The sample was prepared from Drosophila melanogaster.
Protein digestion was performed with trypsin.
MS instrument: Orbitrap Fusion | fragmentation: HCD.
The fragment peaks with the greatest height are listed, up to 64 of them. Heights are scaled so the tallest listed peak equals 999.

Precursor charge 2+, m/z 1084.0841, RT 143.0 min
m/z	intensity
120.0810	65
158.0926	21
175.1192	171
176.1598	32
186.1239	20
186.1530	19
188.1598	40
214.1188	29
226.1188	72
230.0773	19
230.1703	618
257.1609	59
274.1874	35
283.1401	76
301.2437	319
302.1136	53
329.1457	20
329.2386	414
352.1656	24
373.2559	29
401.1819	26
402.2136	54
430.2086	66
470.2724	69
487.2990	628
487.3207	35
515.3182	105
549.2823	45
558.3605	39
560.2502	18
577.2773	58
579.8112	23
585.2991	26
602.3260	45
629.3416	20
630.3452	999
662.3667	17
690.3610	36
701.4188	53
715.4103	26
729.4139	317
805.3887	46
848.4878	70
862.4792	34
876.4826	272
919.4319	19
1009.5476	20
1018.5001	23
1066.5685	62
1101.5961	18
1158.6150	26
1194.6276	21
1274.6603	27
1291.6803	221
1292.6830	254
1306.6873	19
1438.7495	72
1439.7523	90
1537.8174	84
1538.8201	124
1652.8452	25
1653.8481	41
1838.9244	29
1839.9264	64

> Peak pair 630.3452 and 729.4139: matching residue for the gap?
For a gap of 99.0687, the match is valine (V), with residue mass 99.0684.

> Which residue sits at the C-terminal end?
R = arginine.

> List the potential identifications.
{"[+229.1629]-VWDVFPQGFFIDNVVR": 0.99}

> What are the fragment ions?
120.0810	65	immonium F
158.0926	21	y1-NH3
175.1192	171	y1
176.1598	32	unknown
186.1239	20	int(NV-CO)
186.1530	19	unknown
188.1598	40	unknown
214.1188	29	int(NV)
226.1188	72	int(PQ)
230.0773	19	int(DN)
230.1703	618	intact tag
257.1609	59	y2-NH3
274.1874	35	y2
283.1401	76	int(PQG)
301.2437	319	a1
302.1136	53	int(WD)
329.1457	20	int(DNV)
329.2386	414	b1
352.1656	24	int(GFF)
373.2559	29	y3
401.1819	26	int(WDV)
402.2136	54	unknown
430.2086	66	int(FPQG)
470.2724	69	y4-NH3
487.2990	628	y4
487.3207	35	a2
515.3182	105	b2
549.2823	45	unknown
558.3605	39	unknown
560.2502	18	unknown
577.2773	58	int(PQGFF)
579.8112	23	unknown
585.2991	26	y5-NH3
602.3260	45	y5
629.3416	20	unknown
630.3452	999	b3
662.3667	17	unknown
690.3610	36	int(PQGFFI)
701.4188	53	a4
715.4103	26	y6
729.4139	317	b4
805.3887	46	unknown
848.4878	70	a5
862.4792	34	y7
876.4826	272	b5
919.4319	19	unknown
1009.5476	20	y8
1018.5001	23	unknown
1066.5685	62	y9
1101.5961	18	b7
1158.6150	26	b8
1194.6276	21	y10
1274.6603	27	y11-NH3
1291.6803	221	y11
1292.6830	254	y11 iso1
1306.6873	19	unknown
1438.7495	72	y12
1439.7523	90	y12 iso1
1537.8174	84	y13
1538.8201	124	y13 iso1
1652.8452	25	y14
1653.8481	41	y14 iso1
1838.9244	29	y15
1839.9264	64	y15 iso1

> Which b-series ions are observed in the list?
b1, b2, b3, b4, b5, b7 and b8.

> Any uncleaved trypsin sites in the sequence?
Count: 0.